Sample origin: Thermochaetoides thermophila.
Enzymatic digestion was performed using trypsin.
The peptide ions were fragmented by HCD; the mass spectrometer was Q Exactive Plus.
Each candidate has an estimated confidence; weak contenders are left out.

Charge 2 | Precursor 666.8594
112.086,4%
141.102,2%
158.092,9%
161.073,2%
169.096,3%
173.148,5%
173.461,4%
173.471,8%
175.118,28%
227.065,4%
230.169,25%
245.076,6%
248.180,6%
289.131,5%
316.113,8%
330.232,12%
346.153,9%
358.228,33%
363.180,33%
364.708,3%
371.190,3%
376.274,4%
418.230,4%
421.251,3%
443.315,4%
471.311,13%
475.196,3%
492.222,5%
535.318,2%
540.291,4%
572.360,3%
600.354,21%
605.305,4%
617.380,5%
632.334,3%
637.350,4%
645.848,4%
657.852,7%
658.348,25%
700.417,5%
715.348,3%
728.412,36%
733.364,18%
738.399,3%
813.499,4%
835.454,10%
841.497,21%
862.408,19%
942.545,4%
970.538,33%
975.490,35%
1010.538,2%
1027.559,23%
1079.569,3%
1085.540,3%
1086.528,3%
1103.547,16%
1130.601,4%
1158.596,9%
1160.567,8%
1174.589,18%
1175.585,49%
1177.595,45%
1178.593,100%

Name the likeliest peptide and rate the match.
(tmt)-QIEQLEGMR, confident

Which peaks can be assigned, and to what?
728.412 is b4 | 975.490 is y8 | 970.538 is b6 | 363.180 is y3 | 358.228 is b1 | 175.118 is y1 | 658.348 is prec-NH3++ | 230.169 is intact tag | 1027.559 is b7 | 600.354 is b3 | 841.497 is b5 | 862.408 is y7 | 733.364 is y6 | 471.311 is b2 | 330.232 is a1 | 1158.596 is b8 | 158.092 is y1-NH3 | 346.153 is y3-NH3 | 657.852 is prec-H2O++ | 700.417 is a4 | 492.222 is y4 | 289.131 is y2-NH3 | 942.545 is a6 | 443.315 is a2 | 605.305 is y5 | 813.499 is a5 | 1130.601 is a8 | 112.086 is imm R-NH3 | 572.360 is a3 | 475.196 is y4-NH3 | 371.190 is internal-IEQ | 715.348 is y6-H2O | 1010.538 is b7-NH3

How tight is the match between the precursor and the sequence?
The expected m/z is 666.8608, making the error -2.1 ppm.

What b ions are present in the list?
b1, b2, b3, b4, b5, b6, b7 and b8.